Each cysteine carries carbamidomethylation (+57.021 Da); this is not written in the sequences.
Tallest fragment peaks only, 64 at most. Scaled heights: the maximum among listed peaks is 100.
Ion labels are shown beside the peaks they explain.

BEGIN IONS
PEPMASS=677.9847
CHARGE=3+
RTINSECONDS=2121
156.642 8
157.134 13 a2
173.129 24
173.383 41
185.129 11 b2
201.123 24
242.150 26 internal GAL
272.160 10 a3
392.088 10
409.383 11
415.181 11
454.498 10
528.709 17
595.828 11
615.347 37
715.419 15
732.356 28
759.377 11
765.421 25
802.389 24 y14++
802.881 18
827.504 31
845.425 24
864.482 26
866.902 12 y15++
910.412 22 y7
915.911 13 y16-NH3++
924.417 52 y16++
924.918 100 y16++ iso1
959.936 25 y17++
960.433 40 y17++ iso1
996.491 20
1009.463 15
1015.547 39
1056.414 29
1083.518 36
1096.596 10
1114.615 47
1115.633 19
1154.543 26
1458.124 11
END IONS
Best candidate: LADESGALEHVDASEFWR 90%
Modified residues: none
Error: -0.5 ppm
Intensity explained: 35%
Protein's organism: Ferrimicrobium acidiphilum
Peptide ends: one end was not made by the enzyme

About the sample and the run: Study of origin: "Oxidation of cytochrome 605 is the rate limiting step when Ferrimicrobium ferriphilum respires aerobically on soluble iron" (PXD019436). This one is from Ferrimicrobium acidiphilum DSM 19497. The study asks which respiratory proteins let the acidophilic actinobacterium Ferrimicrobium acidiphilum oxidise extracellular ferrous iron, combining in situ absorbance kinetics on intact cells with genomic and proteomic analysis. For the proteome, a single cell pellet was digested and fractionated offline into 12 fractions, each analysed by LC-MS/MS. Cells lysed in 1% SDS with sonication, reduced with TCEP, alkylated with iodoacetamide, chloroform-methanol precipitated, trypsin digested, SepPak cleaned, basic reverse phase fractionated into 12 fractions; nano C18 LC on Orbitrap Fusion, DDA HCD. Conditions of this sample: strain: DSM 19497; material: cells. Enzyme: trypsin. Peptides were fragmented with HCD and the spectra were recorded on Orbitrap Fusion.